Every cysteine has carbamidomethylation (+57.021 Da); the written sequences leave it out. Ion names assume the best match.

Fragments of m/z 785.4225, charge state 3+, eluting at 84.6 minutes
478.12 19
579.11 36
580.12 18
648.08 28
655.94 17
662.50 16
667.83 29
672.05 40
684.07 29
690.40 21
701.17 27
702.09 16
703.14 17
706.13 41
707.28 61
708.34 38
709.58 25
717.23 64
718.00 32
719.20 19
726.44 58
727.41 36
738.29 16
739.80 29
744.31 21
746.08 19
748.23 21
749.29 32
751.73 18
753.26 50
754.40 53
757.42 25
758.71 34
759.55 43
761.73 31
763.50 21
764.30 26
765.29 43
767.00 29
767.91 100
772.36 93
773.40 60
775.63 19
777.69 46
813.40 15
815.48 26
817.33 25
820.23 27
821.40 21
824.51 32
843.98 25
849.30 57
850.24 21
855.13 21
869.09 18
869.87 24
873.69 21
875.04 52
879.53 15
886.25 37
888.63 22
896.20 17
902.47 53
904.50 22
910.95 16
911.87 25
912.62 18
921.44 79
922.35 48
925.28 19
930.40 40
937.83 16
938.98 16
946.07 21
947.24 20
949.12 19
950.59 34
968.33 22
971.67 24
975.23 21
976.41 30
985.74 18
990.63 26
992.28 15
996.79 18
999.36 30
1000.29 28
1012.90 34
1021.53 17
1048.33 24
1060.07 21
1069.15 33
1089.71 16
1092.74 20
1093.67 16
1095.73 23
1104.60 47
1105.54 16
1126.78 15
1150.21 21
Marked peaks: 478.12 (y4+), 579.11 (y5+), 580.12 (y5+ iso1), 667.83 (b12++), 707.28 (y6+), 717.23 (b13++), 753.26 (y13++), 767.91 (b14++), 820.23 (y7+), 824.51 (b15++), 849.30 (b8+), 850.24 (b8+ iso1), 888.63 (b16++), 921.44 (y8+), 922.35 (y8+ iso1), 938.98 (b17++), 985.74 (y17++), 1012.90 (b18++), 1069.15 (b19++), 1092.74 (y19++), 1104.60 (b20++)
Assignment: IGVDN[+0.9840]HVLPLDCVTLQTFLAK (90%)
Mods: deamidation on N5
Elemental formula: C106H172N26O32S
Calculated monoisotopic mass: 2353.2352 Da
Mass error: +4.5 ppm
Explained intensity: 28%
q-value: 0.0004
Observed mass: 2353.246 Da

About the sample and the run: The peptides come from proteins digested with trypsin. For these spectra the fragmentation method was CID. Fragment masses are of low resolution, good to about 0.5 m/z.